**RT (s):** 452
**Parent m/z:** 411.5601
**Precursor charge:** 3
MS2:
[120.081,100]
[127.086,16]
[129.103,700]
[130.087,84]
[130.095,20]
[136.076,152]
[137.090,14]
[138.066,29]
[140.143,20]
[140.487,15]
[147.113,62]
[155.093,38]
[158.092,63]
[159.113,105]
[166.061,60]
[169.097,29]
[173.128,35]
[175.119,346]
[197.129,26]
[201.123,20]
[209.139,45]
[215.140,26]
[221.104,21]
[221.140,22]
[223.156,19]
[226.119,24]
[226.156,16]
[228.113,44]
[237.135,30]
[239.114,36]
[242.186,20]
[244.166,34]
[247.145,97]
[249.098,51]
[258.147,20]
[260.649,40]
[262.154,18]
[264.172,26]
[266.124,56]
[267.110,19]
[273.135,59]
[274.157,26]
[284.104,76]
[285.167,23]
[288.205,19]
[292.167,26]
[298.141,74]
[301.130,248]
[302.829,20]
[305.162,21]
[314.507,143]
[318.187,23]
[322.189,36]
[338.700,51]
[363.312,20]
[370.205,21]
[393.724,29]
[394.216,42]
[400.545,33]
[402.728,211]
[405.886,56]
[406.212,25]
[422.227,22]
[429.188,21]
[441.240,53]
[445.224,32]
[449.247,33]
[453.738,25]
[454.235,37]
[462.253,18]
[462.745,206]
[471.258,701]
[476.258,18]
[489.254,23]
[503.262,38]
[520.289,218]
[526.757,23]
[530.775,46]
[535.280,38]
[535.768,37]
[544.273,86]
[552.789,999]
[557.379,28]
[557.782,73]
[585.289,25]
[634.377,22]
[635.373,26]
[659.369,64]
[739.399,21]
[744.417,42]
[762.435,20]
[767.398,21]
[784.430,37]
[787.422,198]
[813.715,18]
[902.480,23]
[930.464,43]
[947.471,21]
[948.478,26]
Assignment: KYHQRPTFR
Estimated probability: 0.99
Next best: none in contention
Modified residues: none
Chemical formula: C56H85N19O13
Calculated monoisotopic mass: 1231.6574 Da
Precursor error: +0.8 ppm
Intensity explained: 60%
Bonds covered: 7 of 8
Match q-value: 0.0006
Species: Homo sapiens
Precursor neutral mass: 1231.658 Da
Residues the ladder does not order: P6-T7
Fragment assignments: 175.119 is y1+, 322.189 is y2+, 520.289 is y4+, 260.649 is y4++, 338.700 is y5++, 402.728 is y6++, 471.258 is y7++, 314.507 is y7+++, 552.789 is y8++, 292.167 is b2+, 158.092 is y1-NH3+, 305.162 is y2-NH3+, 406.212 is y3-NH3+, 503.262 is y4-NH3+, 659.369 is y5-NH3+, 787.422 is y6-NH3+, 393.724 is y6-H2O++, 394.216 is y6-NH3++, 462.253 is y7-H2O++, 462.745 is y7-NH3++, 544.273 is y8-NH3++, 274.157 is b2-H2O+, 264.172 is a2+, 405.886 is parent-NH3+++, 266.124 is int(HQ), 273.135 is int(YH-CO), 285.167 is int(QR), 301.130 is int(YH), 422.227 is int(HQR), 429.188 is int(YHQ), 585.289 is int(YHQR), 120.081 is imm. F, 136.076 is imm. Y

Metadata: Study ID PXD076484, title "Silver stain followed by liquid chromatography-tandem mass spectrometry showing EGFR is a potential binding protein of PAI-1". The sample comes from Homo sapiens. Enzyme used for proteolysis: trypsin. The mass spectrometer used was Q Exactive Plus, with HCD as the fragmentation method.